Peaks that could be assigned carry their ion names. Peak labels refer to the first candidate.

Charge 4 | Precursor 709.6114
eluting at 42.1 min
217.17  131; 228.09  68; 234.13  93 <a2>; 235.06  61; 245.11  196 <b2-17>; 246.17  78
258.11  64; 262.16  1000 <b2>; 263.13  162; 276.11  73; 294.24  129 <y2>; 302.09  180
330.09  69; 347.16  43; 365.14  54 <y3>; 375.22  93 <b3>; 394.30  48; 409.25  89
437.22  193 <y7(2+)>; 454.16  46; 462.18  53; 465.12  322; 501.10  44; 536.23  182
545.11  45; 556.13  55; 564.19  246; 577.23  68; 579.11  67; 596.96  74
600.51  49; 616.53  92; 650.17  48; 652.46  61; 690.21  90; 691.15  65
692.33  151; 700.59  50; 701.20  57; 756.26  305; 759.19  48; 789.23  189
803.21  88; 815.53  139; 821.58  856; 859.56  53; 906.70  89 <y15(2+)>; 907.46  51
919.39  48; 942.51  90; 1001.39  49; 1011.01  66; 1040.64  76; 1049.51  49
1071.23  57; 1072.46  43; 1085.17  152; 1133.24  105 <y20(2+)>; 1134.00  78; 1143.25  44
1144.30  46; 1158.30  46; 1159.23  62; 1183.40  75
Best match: FNIPVSGTHAHALVQAYRDEYTAFK
ID confidence: 90%
Runners-up: none
Formula: C130H191N35O37; Calculated monoisotopic mass: 2834.4140 Da; Error: +0.9 ppm; Precursor neutral mass: 2834.416 Da

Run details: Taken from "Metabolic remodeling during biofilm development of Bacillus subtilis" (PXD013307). Organism(s): Bacillus subtilis subsp. subtilis NCIB 3610 = ATCC 6051 = DSM 10. Experimental condition: strain: NCIB 3610; material: pellicle biofilm cells; time: 28 h. enzyme=trypsin. Fragmentation was carried out by HCD. Fragment masses are of low resolution, good to about 0.5 m/z.